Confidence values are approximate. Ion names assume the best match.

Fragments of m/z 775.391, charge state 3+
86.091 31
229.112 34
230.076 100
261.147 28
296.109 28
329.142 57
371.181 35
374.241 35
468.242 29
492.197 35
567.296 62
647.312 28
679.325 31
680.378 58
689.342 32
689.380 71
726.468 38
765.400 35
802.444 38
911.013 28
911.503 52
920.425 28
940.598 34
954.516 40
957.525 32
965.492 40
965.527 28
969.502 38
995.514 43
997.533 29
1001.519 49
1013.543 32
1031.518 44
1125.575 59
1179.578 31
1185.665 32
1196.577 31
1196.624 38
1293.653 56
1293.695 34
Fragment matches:
ion	m/z
y3	374.24
b6	567.30
y10++	647.31
b7	680.38
y11-NH3++	689.34
y6	802.44
y7	965.49
b10	1031.52
y9	1196.58
y10	1293.65
Shortlist:
1. GSSVHVLYSTPAC[Carbamidomethyl]YLWELNK | high
PTMs: carbamidomethylation on C13
Chemical formula: C106H158N26O31S
Calculated mass: 2323.1307 Da
Backbone bonds with an ion: 7 of 19
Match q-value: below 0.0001
Taxon: Homo sapiens
Observed mass: 2323.151 Da
Order taken from the database: G1-V6, Y8-T10, A12-C13, L15-E17, L18-K20

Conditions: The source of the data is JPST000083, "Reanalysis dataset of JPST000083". Taxonomy: Homo sapiens. Sample details: strain: 414C2 induced pluripotent stem cell line; material: cells. The digest was prepared with trypsin. Spectra were acquired on TripleTOF 5600.